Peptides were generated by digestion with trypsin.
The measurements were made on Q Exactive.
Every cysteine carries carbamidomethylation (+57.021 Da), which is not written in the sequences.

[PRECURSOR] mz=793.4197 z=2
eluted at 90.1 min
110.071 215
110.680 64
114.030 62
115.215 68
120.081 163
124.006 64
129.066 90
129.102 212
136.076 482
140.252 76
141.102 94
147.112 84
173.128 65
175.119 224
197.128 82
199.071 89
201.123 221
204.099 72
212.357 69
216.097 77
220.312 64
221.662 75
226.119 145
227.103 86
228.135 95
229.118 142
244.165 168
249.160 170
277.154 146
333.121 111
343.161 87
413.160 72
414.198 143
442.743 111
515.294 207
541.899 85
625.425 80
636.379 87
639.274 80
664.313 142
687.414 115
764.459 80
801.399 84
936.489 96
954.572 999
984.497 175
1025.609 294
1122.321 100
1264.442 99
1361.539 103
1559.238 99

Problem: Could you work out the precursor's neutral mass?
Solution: A neutral mass of 1584.825 Da follows from (m/z − 1.00728) × 2.

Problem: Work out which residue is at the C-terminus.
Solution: R (arginine).

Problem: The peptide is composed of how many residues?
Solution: Number of residues: 15.

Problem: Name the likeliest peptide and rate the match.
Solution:
1. DLNAM(ox)APGLTIQAVR [confident, 99%]

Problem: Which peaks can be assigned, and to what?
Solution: 954.572 is y9, 1025.609 is y10, 175.119 is y1, 201.123 is a2, 226.119 is int APG, 414.198 is b4, 229.118 is b2, 687.414 is y6, 333.121 is int NAM(ox), 343.161 is b3

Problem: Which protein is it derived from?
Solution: Erlin-1 (erlin1, A0A8C4DJ37), residues 157 to 171.

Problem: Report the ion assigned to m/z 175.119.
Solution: At m/z 175.119 the ion is y1, which denotes the last residue (R), charge 1+.

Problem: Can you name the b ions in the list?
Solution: b2, b3 and b4.